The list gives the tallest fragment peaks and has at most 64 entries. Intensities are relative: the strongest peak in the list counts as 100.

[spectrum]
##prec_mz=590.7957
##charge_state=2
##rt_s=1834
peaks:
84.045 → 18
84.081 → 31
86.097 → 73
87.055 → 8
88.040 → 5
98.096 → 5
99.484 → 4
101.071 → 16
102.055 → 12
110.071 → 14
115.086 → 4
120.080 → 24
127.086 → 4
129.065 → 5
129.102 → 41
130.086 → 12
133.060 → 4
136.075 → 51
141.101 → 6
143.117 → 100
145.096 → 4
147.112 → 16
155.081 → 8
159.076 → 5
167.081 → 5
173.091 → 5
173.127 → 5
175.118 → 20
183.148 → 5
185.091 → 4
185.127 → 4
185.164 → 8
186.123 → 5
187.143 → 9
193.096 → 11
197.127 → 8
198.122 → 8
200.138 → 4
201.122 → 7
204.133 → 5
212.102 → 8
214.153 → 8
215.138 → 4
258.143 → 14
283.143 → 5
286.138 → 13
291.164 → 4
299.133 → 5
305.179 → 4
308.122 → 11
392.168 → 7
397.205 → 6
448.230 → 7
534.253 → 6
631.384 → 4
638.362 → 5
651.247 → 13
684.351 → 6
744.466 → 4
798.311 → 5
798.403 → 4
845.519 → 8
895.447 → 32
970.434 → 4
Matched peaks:
- y1 +K, 147.112
- y3 +SY, 397.205
- y6 +SSL, 684.351
- y7 +N, 798.403
- y8 +P, 895.447
- y8++, 448.230
- y9++ +D(cam), 534.253
- b2 +LD(cam), 286.138
- y1-H2O, 129.102
- y1-NH3, 130.086
- a2, 258.143
- internal-PNS, 299.133
- immonium K-NH3, 84.081
- immonium L/I, 86.097
- immonium N, 87.055
- immonium Y, 136.075
Best candidate: LD(cam)PNSSLSYK 0.45 / (cam)-LDPNSSLSYK 0.30
Too few site-determining ions to place the modification firmly.
Neutral mass: 1179.577 Da

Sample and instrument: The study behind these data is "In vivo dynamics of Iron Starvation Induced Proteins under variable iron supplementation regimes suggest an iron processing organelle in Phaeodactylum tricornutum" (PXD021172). Sampled organism(s): Phaeodactylum tricornutum. Recorded for this sample: material: cells. Proteins were digested with trypsin. Note that the instrument was Q Exactive Plus.